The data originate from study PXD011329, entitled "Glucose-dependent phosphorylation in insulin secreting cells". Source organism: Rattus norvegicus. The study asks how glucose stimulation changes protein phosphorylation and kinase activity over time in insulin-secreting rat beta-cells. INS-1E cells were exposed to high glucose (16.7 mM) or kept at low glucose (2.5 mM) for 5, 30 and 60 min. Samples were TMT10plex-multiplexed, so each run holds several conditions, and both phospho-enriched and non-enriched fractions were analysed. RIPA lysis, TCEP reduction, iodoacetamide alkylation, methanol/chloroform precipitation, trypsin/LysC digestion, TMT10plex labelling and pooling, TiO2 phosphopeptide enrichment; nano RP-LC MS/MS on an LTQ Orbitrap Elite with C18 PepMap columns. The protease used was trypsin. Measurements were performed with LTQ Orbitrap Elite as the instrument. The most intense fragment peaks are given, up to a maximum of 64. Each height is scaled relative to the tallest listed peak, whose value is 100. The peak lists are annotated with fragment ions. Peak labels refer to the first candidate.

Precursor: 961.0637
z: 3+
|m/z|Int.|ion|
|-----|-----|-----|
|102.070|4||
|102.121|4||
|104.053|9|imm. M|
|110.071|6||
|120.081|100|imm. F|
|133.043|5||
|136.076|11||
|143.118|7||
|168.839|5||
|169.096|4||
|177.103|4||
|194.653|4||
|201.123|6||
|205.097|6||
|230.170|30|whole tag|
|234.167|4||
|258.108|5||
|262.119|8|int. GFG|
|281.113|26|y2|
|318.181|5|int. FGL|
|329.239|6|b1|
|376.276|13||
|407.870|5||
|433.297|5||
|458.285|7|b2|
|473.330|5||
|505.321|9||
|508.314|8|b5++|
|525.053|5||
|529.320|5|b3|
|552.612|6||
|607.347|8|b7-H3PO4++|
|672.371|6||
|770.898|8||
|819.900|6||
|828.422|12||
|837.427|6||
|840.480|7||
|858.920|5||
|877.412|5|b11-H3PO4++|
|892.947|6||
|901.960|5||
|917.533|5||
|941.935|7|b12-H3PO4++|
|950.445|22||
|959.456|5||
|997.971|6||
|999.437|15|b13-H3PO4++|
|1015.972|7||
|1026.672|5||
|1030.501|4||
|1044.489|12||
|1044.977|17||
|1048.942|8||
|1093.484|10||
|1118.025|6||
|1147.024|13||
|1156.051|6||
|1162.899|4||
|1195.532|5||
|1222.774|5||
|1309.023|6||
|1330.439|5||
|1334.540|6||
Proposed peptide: [TMT6plex]-VEAK[TMT6plex]EES[Phospho]EES[Phospho]DEDMGFGLFD
Estimated probability: 0.99
Modifications: a TMT 6/10/11-plex tag on the N-terminus, a TMT 6/10/11-plex tag on K4, phosphorylation on S7 and phosphorylation on S10 | Calculated mass: 2880.1743 Da | Matched intensity: 41% | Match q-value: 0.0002 | Protein match: Large ribosomal subunit protein uL10 (Rplp0, P19945) | Location: 298-317 | Taxon: Rattus norvegicus | Order taken from the database: K4-E5, E6-L18, F19-D20